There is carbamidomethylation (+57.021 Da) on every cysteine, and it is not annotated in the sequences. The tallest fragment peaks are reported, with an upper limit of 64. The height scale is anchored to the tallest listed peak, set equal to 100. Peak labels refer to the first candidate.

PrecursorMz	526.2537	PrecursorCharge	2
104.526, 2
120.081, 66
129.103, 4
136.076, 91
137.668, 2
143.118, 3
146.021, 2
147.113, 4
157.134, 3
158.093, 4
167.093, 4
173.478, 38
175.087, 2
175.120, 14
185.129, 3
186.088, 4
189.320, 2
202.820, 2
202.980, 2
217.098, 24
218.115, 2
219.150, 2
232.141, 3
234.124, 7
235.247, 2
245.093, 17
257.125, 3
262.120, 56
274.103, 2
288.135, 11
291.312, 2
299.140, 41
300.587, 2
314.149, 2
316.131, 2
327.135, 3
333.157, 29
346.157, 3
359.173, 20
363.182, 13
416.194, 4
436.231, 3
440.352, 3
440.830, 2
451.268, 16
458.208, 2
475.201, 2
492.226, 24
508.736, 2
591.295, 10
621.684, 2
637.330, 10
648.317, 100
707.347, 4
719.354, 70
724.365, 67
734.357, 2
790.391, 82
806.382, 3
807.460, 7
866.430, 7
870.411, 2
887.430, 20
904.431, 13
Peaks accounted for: 120.081 is imm(F) | 158.093 is y1-NH3 | 175.120 is y1 | 186.088 is int NA | 232.141 is y2 | 234.124 is a2 | 245.093 is b2-NH3 | 257.125 is int NAA | 262.120 is b2 | 314.149 is int NAAG | 316.131 is b3-NH3 | 333.157 is b3 | 346.157 is y3-NH3 | 363.182 is y3 | 475.201 is y4-NH3 | 492.226 is y4 | 591.295 is y5 | 648.317 is y6 | 719.354 is y7 | 790.391 is y8 | 904.431 is y9
Best candidate: FNAAGVEMGR - confident
Modifications: none
Elemental formula: C44H70N14O14S
Share of listed intensity explained: 55%
Backbone bonds with an ion: 9 of 9
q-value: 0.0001
Protein: VacJ lipoprotein, putative (DVU_1242, Q72CP1)
Organism: Nitratidesulfovibrio vulgaris
Precursor neutral mass: 1050.493 Da
Order not fixed by the main ion series: none
Likely also present: YYSADYLR/2 at m/z 525.75, with 327.135 is b2 | 451.268 is y3 | 637.330 is y5 | 724.365 is y6 | 887.430 is y7

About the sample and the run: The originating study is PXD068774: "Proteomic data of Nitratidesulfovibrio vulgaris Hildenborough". Sample origin: Nitratidesulfovibrio vulgaris str. Hildenborough. The sample was digested using trypsin. Fragmentation was carried out by HCD, with Orbitrap Fusion as the instrument.